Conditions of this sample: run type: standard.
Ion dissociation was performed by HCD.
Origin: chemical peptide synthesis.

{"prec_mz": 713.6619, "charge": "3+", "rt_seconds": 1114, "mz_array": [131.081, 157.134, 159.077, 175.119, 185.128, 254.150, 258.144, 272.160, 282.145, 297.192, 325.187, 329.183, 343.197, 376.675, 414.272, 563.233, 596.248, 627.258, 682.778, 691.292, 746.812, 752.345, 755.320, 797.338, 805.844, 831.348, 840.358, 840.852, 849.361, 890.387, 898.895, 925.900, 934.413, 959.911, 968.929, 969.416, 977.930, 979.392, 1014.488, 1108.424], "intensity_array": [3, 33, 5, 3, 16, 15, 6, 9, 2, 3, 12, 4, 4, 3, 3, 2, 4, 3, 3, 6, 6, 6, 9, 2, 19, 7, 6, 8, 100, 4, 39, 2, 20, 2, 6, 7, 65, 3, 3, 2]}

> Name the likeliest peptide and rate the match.
ALSAVSTQQQEEDRSSSC[Carbamidomethyl]R, 0.99

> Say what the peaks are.
* 175.119 = y1
* 596.248 = y5
* 752.345 = y6
* 376.675 = y6^2
* 563.233 = y9^2
* 627.258 = y10^2
* 691.292 = y11^2
* 755.320 = y12^2
* 805.844 = y13^2
* 849.361 = y14^2
* 898.895 = y15^2
* 934.413 = y16^2
* 977.930 = y17^2
* 185.128 = b2
* 272.160 = b3
* 343.197 = b4
* 979.392 = y8-NH3
* 1108.424 = y9-NH3
* 682.778 = y11-NH3^2
* 746.812 = y12-NH3^2
* 797.338 = y13-NH3^2
* 840.358 = y14-H2O^2
* 840.852 = y14-NH3^2
* 890.387 = y15-NH3^2
* 925.900 = y16-NH3^2
* 968.929 = y17-H2O^2
* 969.416 = y17-NH3^2
* 254.150 = b3-H2O
* 325.187 = b4-H2O
* 157.134 = a2
* 131.081 = internal SA-CO
* 159.077 = internal SA
* 258.144 = internal SAV